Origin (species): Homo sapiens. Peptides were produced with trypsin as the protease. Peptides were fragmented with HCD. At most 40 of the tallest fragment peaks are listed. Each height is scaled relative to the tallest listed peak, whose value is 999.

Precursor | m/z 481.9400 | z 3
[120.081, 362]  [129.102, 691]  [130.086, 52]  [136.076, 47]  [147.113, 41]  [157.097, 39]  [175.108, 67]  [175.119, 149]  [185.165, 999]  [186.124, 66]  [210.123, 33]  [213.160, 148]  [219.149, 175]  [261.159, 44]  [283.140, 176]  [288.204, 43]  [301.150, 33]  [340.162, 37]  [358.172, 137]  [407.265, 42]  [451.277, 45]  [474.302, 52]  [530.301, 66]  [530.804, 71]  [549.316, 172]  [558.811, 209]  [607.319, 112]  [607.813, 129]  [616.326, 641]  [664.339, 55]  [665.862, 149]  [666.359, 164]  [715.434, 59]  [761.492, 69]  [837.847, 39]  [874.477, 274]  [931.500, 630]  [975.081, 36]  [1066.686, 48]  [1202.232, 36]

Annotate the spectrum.
immonium F 120.08; y1 175.12; a2 185.17; int GK 186.12; b2 213.16; int FL 261.16; y2 288.20; int N[+0.9840]GK 301.15; int N[+0.9840]GKG 358.17; y9++ 530.30; y9++ 13C 530.80; y4 549.32; y10++ 558.81; y11-H2O++ 607.32; y11-NH3++ 607.81; y11++ 616.33; y5 664.34; y12++ 665.86; y12++ 13C 666.36; y7 874.48; y8 931.50

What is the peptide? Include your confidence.
LVN[+0.9840]GKGPLDNFLR
Assignment confidence: 90%

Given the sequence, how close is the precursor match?
The expected m/z is 481.9367, making the error +6.9 ppm.

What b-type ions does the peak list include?
b2.